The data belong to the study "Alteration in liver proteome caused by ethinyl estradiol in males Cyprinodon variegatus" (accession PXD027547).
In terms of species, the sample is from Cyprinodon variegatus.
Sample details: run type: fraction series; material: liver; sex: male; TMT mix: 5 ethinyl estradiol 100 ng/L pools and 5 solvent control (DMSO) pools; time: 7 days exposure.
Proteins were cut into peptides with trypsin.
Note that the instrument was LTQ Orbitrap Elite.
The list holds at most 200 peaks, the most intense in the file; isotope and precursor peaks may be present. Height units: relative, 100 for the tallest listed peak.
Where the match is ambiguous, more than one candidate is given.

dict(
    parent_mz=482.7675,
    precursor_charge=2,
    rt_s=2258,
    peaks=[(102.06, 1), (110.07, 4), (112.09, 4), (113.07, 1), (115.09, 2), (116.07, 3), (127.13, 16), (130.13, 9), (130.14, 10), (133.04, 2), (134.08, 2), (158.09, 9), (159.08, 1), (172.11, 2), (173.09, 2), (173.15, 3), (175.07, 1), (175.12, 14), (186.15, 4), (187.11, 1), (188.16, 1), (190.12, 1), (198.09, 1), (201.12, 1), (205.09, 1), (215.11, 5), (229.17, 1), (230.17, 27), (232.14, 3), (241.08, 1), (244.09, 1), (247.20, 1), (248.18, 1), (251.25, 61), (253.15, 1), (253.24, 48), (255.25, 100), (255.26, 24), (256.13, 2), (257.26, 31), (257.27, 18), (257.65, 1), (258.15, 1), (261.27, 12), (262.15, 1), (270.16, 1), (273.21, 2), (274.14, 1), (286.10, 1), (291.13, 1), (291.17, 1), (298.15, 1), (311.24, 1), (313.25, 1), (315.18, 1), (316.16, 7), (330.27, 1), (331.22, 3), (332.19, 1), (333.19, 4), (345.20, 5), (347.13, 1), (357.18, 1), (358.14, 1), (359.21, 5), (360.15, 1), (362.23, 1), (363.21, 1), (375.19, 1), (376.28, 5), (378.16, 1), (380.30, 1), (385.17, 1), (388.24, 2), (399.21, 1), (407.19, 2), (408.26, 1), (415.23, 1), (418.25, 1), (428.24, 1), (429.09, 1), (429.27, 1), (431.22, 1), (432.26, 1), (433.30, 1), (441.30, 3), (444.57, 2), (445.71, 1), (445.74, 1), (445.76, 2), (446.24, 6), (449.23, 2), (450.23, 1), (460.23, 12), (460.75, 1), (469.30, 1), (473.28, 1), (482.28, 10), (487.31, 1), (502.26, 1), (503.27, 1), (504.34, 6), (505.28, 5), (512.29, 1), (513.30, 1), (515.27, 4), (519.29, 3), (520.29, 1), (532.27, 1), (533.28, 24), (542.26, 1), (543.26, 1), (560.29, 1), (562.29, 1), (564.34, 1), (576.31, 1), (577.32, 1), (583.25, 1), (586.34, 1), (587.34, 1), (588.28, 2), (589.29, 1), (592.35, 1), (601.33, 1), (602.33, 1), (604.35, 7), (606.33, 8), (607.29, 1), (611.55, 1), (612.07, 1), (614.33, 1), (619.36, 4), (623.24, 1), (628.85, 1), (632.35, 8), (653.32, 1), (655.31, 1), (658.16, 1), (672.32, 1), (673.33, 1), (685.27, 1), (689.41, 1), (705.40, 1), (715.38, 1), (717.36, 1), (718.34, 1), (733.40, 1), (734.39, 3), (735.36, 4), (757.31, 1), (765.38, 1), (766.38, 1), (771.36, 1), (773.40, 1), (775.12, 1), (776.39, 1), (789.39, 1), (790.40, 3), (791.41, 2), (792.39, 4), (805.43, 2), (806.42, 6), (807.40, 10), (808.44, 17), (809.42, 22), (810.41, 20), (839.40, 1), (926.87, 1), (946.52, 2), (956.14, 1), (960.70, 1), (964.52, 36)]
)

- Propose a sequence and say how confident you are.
  (tmt)-Q(deam)SSVSAR
Certainty: 99%
Close rivals: -

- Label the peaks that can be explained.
  y1	175.12
y3	333.19
y4	432.26
y5	519.29
y6	606.33
b1	359.21
b2	446.24
b3	533.28
b4	632.35
y1-17	158.09
y3-18	315.18
y3-17	316.16
y4-17	415.23
y5-17	502.26
y6-17	589.29
b2-18	428.24
b3-18	515.27
b4-18	614.33
a1	331.22
a2	418.25
a3	505.28
a4	604.35
parent	964.52
Imm-R-17	112.09
intact tag	230.17
tag reporter	127.13
tag reporter	130.13
tag reporter	130.14
y5+i	520.29

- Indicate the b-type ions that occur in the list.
  b1, b2, b3 and b4.

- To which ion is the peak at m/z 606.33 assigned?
  m/z 606.33 represents y6, namely the last 6 residues (SSVSAR), charge 1+.

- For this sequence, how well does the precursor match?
  The calculated m/z comes out at 482.7667, for an error of +1.7 ppm.